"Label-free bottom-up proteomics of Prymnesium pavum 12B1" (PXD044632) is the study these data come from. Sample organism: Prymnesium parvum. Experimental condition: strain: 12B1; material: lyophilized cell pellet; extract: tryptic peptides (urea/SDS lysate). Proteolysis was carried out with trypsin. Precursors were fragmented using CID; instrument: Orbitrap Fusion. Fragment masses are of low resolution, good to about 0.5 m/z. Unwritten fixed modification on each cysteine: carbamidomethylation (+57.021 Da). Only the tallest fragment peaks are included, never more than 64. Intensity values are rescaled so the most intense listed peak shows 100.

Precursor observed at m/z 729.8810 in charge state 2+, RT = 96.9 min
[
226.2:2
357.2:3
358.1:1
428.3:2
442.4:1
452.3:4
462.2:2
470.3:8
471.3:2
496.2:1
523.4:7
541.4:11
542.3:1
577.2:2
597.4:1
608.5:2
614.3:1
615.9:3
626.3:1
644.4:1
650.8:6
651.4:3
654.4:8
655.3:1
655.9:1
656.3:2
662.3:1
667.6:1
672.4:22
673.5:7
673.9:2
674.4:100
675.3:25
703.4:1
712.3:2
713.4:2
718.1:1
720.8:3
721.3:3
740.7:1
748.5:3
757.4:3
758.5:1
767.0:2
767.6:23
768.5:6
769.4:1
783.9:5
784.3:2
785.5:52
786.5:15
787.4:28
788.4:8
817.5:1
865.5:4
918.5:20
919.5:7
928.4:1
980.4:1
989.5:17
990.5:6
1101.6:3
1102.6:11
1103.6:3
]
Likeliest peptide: GSVILAMLPDTGER, probability 99%
Formula: C62H107N17O21S
Share of listed intensity explained: 84%
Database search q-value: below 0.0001
Protein match: Tryptophan synthase beta chain-like PALP domain-containing protein (AB1Y20_009742, A0AB34K5D7)
Residues: 337-350
Species: Prymnesium parvum
Observed mass: 1457.747 Da
Residues whose order the peaks leave open: G1-I4, P9-R14
Peak assignments: {"b4": 357.2, "b5-H2O": 452.3, "b5": 470.3, "b5 isotope": 471.3, "b6-H2O": 523.4, "b6": 541.4, "b6 isotope": 542.3, "b7-H2O": 654.4, "b7-H2O isotope": 655.3, "b7": 672.4, "b7 isotope": 673.5, "y6": 674.4, "y6 isotope": 675.3, "a8": 757.4, "b8-H2O": 767.6, "b8-H2O isotope": 768.5, "b8": 785.5, "b8 isotope": 786.5, "y7": 787.4, "y7 isotope": 788.4, "y8": 918.5, "y8 isotope": 919.5, "y9": 989.5, "y9 isotope": 990.5, "y10": 1102.6, "y10 isotope": 1103.6}